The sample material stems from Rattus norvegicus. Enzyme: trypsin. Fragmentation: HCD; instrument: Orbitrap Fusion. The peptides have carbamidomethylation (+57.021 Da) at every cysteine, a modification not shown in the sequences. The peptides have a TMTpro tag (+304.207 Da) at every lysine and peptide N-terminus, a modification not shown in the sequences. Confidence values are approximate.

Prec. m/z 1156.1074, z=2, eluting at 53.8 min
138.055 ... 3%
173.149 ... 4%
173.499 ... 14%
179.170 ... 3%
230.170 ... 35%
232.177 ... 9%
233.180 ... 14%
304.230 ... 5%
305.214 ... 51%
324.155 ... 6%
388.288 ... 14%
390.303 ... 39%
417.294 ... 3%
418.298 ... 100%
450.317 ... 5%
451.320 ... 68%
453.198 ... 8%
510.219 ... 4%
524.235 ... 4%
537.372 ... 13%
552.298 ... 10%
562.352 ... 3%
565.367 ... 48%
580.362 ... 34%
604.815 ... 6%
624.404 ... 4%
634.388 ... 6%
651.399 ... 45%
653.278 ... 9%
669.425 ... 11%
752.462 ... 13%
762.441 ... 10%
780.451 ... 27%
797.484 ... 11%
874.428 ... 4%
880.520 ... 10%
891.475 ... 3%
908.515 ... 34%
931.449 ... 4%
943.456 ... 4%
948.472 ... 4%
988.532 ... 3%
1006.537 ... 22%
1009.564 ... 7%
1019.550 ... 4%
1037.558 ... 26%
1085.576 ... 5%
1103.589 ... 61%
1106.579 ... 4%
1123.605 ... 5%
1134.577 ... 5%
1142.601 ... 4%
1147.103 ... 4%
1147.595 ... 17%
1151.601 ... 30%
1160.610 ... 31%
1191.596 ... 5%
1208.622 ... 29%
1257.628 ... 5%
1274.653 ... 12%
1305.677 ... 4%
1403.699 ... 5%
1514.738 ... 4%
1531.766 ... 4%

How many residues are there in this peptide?
The peptide has 15 residues.

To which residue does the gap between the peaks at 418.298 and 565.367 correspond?
Gap: 147.069 | Match: phenylalanine (F) | Residue mass: 147.068

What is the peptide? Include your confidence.
LFSQQENGPPEEAEK
How sure: secure

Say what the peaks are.
b1 (418.298), y1 (451.320), y7 (1103.589), whole tag (305.214), b2 (565.367), y3 (651.399), a1 (390.303), b5 (908.515), y2 (580.362), y8 (1160.610), b7 (1151.601), b8 (1208.622), b4 (780.451), b6 (1037.558), y6 (1006.537), prec-NH3++ (1147.595), a2 (537.372), a4 (752.462), y9 (1274.653), a5 (880.520), y7++ (552.298), b4-H2O (762.441), int(PPEEAE) (653.278), int(PPEE) (453.198), a6 (1009.564), b3-H2O (634.388), int(PPE) (324.155), a7 (1123.605), y10 (1403.699), b8-NH3 (1191.596), b7-NH3 (1134.577), y9-NH3 (1257.628), y7-H2O (1085.576), b11-NH3 (1514.738), int(PPEEA) (524.235), y8-H2O (1142.601), b9 (1305.677), a3 (624.404), prec-H2O++ (1147.103), b11 (1531.766), b6-H2O (1019.550), y2-H2O (562.352), y6-H2O (988.532)

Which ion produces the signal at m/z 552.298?
Peak at m/z 552.298, assigned y7++: the last 7 residues (PPEEAEK), charge 2+.

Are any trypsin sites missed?
No site was missed.

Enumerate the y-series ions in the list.
y1, y2, y3, y6, y7, y8, y9 and y10.

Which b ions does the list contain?
b1, b2, b4, b5, b6, b7, b8, b9 and b11.